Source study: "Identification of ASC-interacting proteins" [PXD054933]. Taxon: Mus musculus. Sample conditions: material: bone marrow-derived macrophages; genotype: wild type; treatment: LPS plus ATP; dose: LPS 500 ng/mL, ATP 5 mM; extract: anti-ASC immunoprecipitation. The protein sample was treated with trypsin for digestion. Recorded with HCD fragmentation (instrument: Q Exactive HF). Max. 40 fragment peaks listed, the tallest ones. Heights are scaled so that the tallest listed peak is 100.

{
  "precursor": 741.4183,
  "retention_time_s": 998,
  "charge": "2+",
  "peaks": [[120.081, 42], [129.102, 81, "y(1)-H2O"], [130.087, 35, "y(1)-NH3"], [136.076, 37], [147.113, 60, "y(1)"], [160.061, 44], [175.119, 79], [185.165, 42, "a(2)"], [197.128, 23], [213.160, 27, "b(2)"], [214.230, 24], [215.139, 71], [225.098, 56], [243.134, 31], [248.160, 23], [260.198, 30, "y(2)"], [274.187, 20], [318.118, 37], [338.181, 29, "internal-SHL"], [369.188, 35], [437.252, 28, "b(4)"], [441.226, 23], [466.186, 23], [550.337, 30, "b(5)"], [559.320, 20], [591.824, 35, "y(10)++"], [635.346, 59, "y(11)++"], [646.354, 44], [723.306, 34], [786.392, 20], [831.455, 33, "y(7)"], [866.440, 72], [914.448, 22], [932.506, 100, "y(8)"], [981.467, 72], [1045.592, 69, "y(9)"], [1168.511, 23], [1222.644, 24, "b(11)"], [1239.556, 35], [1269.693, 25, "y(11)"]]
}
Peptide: LVSHLTSQLNELK (prob. 0.99)
Modified residues: none
Molecular formula: C65H112N18O21
Theoretical neutral mass: 1480.8249 Da
Error: -2.0 ppm
Share of listed intensity explained: 44%
Backbone bonds with an ion: 7 of 12
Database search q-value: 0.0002
Taxon: Mus musculus
Measured neutral mass: 1480.822 Da
Residues the ladder does not order: L1-V2, S7-E11